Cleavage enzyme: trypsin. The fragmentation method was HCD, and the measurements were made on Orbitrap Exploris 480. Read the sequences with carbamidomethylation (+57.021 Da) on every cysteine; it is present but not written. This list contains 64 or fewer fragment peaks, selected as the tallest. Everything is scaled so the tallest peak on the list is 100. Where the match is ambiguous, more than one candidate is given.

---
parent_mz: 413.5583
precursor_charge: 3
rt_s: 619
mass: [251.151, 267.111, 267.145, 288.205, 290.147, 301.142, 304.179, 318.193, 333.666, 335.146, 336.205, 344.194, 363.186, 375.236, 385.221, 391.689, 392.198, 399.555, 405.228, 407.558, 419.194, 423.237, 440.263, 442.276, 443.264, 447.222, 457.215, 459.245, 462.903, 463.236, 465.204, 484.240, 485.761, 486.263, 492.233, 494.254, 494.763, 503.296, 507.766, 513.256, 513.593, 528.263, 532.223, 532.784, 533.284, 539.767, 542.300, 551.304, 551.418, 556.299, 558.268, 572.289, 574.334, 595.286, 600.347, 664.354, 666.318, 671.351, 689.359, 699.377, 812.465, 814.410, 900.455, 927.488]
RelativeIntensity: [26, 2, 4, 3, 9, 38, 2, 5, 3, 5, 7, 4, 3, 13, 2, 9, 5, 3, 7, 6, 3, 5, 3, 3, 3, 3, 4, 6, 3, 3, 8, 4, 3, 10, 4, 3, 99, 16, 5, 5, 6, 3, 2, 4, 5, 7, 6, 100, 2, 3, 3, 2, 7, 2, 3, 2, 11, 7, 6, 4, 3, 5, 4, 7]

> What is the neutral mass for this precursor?
Computed: 1237.653 Da. Method: (m/z − 1.00728) × 3.

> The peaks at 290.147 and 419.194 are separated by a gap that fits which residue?
A residue mass of 129.043, that of glutamate (E), matches the observed gap of 129.047.

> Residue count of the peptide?
10 residues in total.

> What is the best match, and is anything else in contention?
HLATQLREDR
Assignment confidence: firm

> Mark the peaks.
551.30 b5; 494.76 y8^2; 251.15 b2; 290.15 y2; 405.23 b4-18; 671.35 y5-17; 459.25 y7^2; 407.56 precursor-18^3; 542.30 y9-18^2; 423.24 b4; 533.28 b5-18; 267.15 b5-18^2; 532.78 b9^2; 900.46 y7-17; 419.19 y3; 558.27 y4-17; 485.76 y8-18^2; 304.18 b3-18

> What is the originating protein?
3-hydroxyacyl-CoA dehydrogenase (MXAN_2179, Q1DAC1), residues 298 to 307.

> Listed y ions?
y2, y3, y7 and y8.

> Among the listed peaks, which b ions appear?
b2, b4, b5 and b9.

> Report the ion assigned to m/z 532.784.
It is b9^2 at m/z 532.784: the first 9 residues (HLATQLRED), charge 2+.